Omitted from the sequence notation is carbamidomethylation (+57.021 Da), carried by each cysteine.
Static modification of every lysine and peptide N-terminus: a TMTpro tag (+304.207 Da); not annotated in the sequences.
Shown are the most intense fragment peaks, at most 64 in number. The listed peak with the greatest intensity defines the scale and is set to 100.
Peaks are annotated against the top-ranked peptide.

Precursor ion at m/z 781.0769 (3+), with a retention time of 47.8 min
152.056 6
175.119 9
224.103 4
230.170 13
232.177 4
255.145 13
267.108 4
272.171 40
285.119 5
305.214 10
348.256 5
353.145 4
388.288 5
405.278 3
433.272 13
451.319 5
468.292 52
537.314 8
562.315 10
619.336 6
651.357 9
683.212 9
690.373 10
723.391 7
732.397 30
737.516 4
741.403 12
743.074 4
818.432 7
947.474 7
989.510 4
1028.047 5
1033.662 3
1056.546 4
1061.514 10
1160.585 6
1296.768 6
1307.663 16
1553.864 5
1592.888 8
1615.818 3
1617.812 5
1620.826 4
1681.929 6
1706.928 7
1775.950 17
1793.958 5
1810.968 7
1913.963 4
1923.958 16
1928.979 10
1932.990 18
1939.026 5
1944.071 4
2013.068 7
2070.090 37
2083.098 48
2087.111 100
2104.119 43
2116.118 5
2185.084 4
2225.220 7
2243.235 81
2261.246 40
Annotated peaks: [(175.119, "y1"), (255.145, "y2-NH3"), (272.171, "y2"), (305.214, "tag ion"), (405.278, "a1"), (433.272, "b1"), (468.292, "y4"), (537.314, "y5-H3PO4"), (562.315, "b2"), (619.336, "b3"), (651.357, "y6-H3PO4"), (690.373, "b4"), (818.432, "b5"), (947.474, "b6"), (1061.514, "b7"), (1160.585, "b8"), (1296.768, "y9-H3PO4"), (1553.864, "y11-H3PO4"), (1592.888, "b9"), (1681.929, "y13-H3PO4"), (1706.928, "b10"), (1775.950, "b11-H3PO4"), (1810.968, "y14-H3PO4")]
Ranked matches:
1. QEGAQENVKNS[Phospho]PVPR (confidence 0.99)
Modified residues: phosphorylation on S11
Chemical formula: C84[13C]14H164N25[15N]4O34P
Calculated monoisotopic mass: 2340.2084 Da
From protein: Geminin (Gmnn, O88513)
Location: 9-23
Organism: Mus musculus
Order not shown by the fragments: P12-V13

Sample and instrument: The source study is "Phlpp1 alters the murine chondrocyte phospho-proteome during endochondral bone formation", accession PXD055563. The biological material was derived from Mus musculus. Recorded for this sample: material: chondrocytes; extract: phosphopeptide enriched (Fe-NTA); fraction: 03. The proteins underwent trypsin digestion. Instrument used: Orbitrap Fusion Lumos.